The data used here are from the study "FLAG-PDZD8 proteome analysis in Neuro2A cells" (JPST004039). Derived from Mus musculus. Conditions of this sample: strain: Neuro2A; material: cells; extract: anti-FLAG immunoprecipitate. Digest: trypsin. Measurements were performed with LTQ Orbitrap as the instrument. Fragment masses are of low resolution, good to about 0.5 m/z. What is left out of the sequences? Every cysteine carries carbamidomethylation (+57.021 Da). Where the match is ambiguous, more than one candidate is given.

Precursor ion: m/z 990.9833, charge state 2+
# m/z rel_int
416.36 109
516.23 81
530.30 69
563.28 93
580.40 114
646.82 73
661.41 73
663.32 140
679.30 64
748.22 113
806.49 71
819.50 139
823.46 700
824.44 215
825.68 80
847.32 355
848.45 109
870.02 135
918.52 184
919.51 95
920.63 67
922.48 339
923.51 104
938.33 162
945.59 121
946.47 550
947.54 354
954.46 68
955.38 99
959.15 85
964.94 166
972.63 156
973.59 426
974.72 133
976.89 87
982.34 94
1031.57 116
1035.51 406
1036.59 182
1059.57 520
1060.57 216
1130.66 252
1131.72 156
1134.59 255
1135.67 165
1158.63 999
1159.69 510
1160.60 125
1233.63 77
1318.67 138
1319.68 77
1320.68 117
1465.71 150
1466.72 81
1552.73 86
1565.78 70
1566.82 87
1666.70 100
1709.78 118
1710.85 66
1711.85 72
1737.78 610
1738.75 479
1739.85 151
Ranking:
  GSRDNMSVVLVCFSNAPK (prob. 99%)
Modifications: only the fixed ones
Calculated mass: 1979.9557 Da
Matched intensity: 74%
Bonds covered: 13 of 17
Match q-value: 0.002
Protein match: Protein phosphatase 1B (Ppm1b, P36993)
Neutral mass: 1979.952 Da
Order not shown by the fragments: G1-D4, P17-K18
Fragment ions:
516.23	y5
530.30	b5
663.32	y6
748.22	b7
806.49	y7-NH3
819.50	a8
823.46	y7
824.44	y7 isotope
847.32	b8
848.45	b8 isotope
922.48	y8
923.51	y8 isotope
946.47	b9
947.54	b9 isotope
982.34	p-H2O++
1031.57	a10
1035.51	y9
1036.59	y9 isotope
1059.57	b10
1060.57	b10 isotope
1130.66	a11
1134.59	y10
1135.67	y10 isotope
1158.63	b11
1159.69	b11 isotope
1233.63	y11
1318.67	b12
1319.68	b12 isotope
1320.68	y12
1465.71	b13
1466.72	b13 isotope
1552.73	b14
1565.78	y14
1666.70	b15
1709.78	a16
1737.78	b16
1738.75	b16 isotope